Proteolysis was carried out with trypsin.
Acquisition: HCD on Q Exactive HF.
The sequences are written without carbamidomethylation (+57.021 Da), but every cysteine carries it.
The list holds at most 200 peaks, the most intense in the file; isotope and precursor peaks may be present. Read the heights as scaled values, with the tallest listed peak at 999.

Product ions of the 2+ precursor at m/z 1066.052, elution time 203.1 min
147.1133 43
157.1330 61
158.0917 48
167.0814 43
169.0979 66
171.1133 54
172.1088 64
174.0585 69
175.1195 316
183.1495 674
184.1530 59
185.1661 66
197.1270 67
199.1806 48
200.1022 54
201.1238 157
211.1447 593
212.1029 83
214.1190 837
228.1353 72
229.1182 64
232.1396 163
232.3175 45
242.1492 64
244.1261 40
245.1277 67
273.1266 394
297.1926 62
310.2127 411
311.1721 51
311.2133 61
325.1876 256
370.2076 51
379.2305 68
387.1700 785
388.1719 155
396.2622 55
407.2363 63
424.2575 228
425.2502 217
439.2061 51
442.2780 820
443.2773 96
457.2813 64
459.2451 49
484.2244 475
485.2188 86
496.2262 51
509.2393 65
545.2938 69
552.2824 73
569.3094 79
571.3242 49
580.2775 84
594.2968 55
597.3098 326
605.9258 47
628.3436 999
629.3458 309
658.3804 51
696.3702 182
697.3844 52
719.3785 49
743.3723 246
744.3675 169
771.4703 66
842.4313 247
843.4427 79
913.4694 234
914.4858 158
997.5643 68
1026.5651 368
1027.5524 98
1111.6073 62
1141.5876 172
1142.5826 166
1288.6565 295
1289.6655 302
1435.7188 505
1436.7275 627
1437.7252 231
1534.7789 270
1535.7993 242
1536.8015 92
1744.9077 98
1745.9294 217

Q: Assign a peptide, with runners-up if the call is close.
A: [Acetyl]-MVNPIVFFDIAVDGEPLGR (confident, 99%)

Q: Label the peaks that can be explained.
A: 175.1195 y1 +R, 232.1396 y2 +G, 442.2780 y4 +PL, 571.3242 y5 +E, 628.3436 y6 +G, 743.3723 y7 +D, 842.4313 y8 +V, 913.4694 y9 +A, 1026.5651 y10 +I, 1141.5876 y11 +D, 1288.6565 y12 +F, 1435.7188 y13 +F, 1534.7789 y14 +V, 1744.9077 y16 +PI, 174.0585 b1 +[Acetyl]-M, 273.1266 b2 +V, 387.1700 b3 +N, 484.2244 b4 +P, 597.3098 b5 +I, 696.3702 b6 +V, 1289.6655 b11, 158.0917 y1-NH3, 425.2502 y4-NH3, 580.2775 b5-NH3, 245.1277 a2, 569.3094 a5, 171.1133 int(AV), 183.1495 int(PI-CO), 201.1238 int(DI-CO), 211.1447 int(PI), 212.1029 int(NP), 214.1190 int(VN), 229.1182 int(DI), 310.2127 int(PIV), 311.1721 int(VNP), 325.1876 int(NPI), 424.2575 int(VNPI), 457.2813 int(PIVF), 509.2393 int(VFFD), 719.3785 int(PIVFFD), 184.1530 int(PI-CO) iso1, 311.2133 int(PIV) iso1, 388.1719 b3 iso1, 443.2773 y4 iso1, 629.3458 y6 iso1, 1142.5826 y11 iso1, 1436.7275 y13 iso1, 1437.7252 y13 iso2

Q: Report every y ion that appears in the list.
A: y1, y2, y4, y5, y6, y7, y8, y9, y10, y11, y12, y13, y14 and y16.

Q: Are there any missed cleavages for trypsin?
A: No, none.